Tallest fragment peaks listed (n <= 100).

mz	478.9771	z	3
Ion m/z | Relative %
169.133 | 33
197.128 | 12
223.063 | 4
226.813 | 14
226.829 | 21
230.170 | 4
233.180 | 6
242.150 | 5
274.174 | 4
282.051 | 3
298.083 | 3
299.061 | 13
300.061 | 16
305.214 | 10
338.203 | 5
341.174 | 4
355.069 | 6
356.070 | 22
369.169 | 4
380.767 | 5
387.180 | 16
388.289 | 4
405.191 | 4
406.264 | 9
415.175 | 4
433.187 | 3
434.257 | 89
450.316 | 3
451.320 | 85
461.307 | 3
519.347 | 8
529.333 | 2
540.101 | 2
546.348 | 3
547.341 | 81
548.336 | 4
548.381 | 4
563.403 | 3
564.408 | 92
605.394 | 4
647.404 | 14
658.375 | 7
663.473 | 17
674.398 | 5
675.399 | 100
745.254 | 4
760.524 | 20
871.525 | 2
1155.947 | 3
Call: [+304.2071]-ELQPVLK[+304.2071]
Match confidence: 0.99
Elemental formula: C54[13C]14H117N11[15N]4O17; Theoretical neutral mass: 1433.9103 Da; Share of listed intensity explained: 75%; Measured neutral mass: 1433.909 Da
Ions assigned: 675.399 [b3] | 564.408 [y2] | 434.257 [b1] | 451.320 [y1] | 547.341 [b2] | 169.133 [int(PV-CO)] | 760.524 [y4] | 663.473 [y3] | 647.404 [a3] | 197.128 [int(PV)] | 305.214 [intact tag] | 406.264 [a1] | 519.347 [a2] | 658.375 [b3-NH3] | 380.767 [y4 2+] | 242.150 [int(LQ)] | 871.525 [b5] | 529.333 [b2-H2O]

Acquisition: The proteins were cleaved with trypsin. The measurements were made on Orbitrap Fusion Lumos.